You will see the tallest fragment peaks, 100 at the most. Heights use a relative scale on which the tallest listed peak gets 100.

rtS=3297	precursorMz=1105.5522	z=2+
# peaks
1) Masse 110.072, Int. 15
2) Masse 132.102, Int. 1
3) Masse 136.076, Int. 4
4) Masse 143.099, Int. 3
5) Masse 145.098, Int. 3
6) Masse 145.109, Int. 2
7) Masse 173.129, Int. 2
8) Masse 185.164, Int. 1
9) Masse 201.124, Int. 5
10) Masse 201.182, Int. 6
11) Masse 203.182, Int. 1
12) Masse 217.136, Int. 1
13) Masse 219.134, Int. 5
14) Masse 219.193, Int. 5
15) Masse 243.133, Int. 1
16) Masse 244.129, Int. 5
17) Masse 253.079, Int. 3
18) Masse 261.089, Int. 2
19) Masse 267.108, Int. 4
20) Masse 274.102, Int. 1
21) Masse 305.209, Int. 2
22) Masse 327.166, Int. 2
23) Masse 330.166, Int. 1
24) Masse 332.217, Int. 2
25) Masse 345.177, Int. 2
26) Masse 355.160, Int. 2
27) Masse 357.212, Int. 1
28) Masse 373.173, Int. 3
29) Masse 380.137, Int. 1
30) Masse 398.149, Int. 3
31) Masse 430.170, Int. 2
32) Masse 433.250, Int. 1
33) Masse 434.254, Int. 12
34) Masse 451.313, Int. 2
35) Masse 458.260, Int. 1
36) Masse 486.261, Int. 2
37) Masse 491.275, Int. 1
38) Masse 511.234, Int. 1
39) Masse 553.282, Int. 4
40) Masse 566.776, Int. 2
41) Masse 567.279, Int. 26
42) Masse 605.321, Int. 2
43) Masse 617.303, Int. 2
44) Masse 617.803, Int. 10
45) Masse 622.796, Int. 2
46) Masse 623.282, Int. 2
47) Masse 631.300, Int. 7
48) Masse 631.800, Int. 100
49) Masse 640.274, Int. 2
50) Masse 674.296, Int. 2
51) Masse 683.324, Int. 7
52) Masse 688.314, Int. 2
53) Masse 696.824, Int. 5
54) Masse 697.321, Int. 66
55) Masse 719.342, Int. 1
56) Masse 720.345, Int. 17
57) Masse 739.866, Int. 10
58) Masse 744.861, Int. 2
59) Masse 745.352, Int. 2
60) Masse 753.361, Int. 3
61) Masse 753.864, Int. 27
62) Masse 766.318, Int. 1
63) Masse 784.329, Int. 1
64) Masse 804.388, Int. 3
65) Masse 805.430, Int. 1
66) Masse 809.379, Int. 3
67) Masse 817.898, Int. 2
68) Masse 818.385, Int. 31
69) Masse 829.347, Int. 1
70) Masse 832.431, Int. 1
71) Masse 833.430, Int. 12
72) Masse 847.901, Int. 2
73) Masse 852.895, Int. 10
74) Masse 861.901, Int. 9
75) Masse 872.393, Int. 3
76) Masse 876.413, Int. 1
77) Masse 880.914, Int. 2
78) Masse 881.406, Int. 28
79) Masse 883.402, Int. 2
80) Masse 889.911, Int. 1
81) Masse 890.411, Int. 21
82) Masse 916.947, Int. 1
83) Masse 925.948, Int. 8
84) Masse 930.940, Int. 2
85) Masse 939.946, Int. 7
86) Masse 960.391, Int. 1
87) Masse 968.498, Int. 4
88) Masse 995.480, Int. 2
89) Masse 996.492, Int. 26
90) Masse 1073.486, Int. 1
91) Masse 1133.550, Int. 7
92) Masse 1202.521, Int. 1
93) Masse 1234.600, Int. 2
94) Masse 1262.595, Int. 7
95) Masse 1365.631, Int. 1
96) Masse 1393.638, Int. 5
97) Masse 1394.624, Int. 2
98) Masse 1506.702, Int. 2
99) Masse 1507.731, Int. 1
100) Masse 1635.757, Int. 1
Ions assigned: y1 = 132.102 | y2 = 219.134 | y3 = 332.217 | b1 = 434.254 | b2 = 491.275 | b3 = 605.321 | b4 = 720.345 | b5 = 833.430 | b6 = 996.492 | b7 = 1133.550 | b8 = 1262.595 | b8 2+ = 631.800 | b9 = 1393.638 | b9 2+ = 697.321 | b10 2+ = 753.864 | b11 = 1635.757 | b11 2+ = 818.385 | b12 2+ = 861.901 | b13 2+ = 890.411 | b14 2+ = 939.946 | y2-H2O = 201.124 | b8-H2O 2+ = 622.796 | b8-NH3 2+ = 623.282 | b9-H2O 2+ = 688.314 | b10-H2O 2+ = 744.861 | b10-NH3 2+ = 745.352 | b11-H2O 2+ = 809.379 | b12-H2O 2+ = 852.895 | b13-H2O 2+ = 881.406 | b14-H2O 2+ = 930.940 | a5 = 805.430 | a6 = 968.498 | a8 = 1234.600 | a9 = 1365.631 | internal-IE = 243.133 | internal-SGV = 244.129 | internal-EM = 261.089 | internal-HE = 267.108 | internal-ESG = 274.102 | internal-IES = 330.166 | internal-SGVI = 357.212 | internal-ESGV = 373.173 | internal-HEM-H2O = 380.137 | internal-HEM = 398.149 | internal-YHE = 430.170 | internal-HEMI = 511.234 | imm(H) = 110.072 | imm(Y) = 136.076
Peptide call: [+304.2054]-EGNDLYHEMIESGVISL
Confidence in the match: secure
Formula: C89[13C]7H152N23[15N]O33S; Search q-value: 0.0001; Measured neutral mass: 2209.090 Da; Peptide ends: one end was not made by the enzyme; Order not fixed by the main ion series: none

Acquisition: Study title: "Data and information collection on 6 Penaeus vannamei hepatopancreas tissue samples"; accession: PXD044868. Taxonomy: Penaeus vannamei. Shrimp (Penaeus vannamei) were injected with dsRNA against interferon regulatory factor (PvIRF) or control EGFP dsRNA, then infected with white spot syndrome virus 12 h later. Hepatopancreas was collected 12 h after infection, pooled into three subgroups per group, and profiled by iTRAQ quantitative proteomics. The proteins had been digested by trypsin. Data acquired on Q Exactive HF.